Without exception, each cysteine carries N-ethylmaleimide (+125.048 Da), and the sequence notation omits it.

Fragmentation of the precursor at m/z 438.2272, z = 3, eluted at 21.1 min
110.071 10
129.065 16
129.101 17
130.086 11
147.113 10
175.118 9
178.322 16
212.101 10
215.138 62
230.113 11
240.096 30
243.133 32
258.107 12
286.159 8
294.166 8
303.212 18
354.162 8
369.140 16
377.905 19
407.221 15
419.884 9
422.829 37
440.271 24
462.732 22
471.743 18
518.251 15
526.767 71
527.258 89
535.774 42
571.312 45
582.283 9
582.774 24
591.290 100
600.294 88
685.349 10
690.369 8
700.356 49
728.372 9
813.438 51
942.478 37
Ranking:
* IEQELEMHRK	0.99
Modifications: none
Molecular formula: C55H93N17O18S
Monoisotopic mass: 1311.6605 Da
Backbone bonds with an ion: 9 of 9
Measured neutral mass: 1311.660 Da
Peak identities: 591.29 (y9-H2O(2+)), 527.26 (y8-NH3(2+)), 600.29 (y9(2+)), 526.77 (y8-H2O(2+)), 215.14 (a2), 813.44 (y6), 700.36 (y5), 571.31 (y4), 535.77 (y8(2+)), 942.48 (y7), 243.13 (b2), 240.10 (int(EQ-H2O)), 440.27 (y3), 462.73 (y7-H2O(2+)), 303.21 (y2), 471.74 (y7(2+)), 129.10 (y1-H2O), 407.22 (y6(2+)), 258.11 (int(EQ)), 230.11 (int(EQ-CO)), 130.09 (y1-NH3), 110.07 (H immonium), 147.11 (y1), 286.16 (y4(2+)), 354.16 (b3-NH3), 294.17 (int(HR))

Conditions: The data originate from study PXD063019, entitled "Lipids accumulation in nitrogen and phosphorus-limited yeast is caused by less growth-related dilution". Species in the dataset: Yarrowia lipolytica and Rhodotorula toruloides. Recorded for this sample: strain: IFO0880; material: cells; method: label-free data-dependent acquisition, Orbitrap Fusion Lumos. The proteins underwent trypsin digestion. For these spectra the fragmentation method was HCD.